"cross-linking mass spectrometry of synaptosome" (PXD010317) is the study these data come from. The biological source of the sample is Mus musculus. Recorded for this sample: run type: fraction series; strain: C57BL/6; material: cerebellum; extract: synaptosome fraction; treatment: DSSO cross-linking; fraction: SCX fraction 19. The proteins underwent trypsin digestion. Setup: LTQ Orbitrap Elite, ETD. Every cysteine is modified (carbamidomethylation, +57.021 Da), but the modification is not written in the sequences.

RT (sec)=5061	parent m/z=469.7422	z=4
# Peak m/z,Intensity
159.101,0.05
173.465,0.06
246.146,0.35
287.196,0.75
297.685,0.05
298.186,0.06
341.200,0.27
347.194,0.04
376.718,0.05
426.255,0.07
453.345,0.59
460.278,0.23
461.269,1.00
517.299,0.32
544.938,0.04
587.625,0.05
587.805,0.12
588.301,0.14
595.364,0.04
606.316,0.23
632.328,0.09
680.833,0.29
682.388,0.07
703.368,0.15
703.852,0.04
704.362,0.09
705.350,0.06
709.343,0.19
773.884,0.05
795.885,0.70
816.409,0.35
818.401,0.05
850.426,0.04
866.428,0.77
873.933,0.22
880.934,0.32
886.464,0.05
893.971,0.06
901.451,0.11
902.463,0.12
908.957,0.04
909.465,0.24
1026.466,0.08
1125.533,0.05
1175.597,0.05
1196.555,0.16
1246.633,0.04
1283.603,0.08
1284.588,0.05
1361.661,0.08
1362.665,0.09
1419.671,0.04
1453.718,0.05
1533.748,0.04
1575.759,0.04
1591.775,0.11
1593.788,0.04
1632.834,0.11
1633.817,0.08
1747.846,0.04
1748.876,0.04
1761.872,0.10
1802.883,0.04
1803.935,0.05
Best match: VETIGDAYCVASGLHRK 99%
Modified residues: only the fixed ones; Molecular formula: C80H130N24O26S; Matched intensity: 61%; Bond coverage: 15 of 16; Protein's organism: Mus musculus; Observed mass: 1874.940 Da
Matched peaks: z2 at 287.196; z5^2+ at 297.685; z6^2+ at 341.200; z7^2+ at 376.718; z8^2+ at 426.255; z10^2+ at 587.805; z12^2+ at 680.833; z13^2+ at 709.343; z15^2+ at 816.409; z16^2+ at 880.934; z16^3+ at 587.625; c2 at 246.146; c3 at 347.194; c4 at 460.278; c5 at 517.299; c6 at 632.328; c7 at 703.368; c8 at 866.428; c9 at 1026.466; c10 at 1125.533; c11 at 1196.555; c12 at 1283.603; c14 at 1453.718; c15^2+ at 795.885; c16^2+ at 873.933; z10+1 at 1175.597; z11+1 at 1246.633; z12+1 at 1361.661; z16+1 at 1761.872; z12+1 13C at 1362.665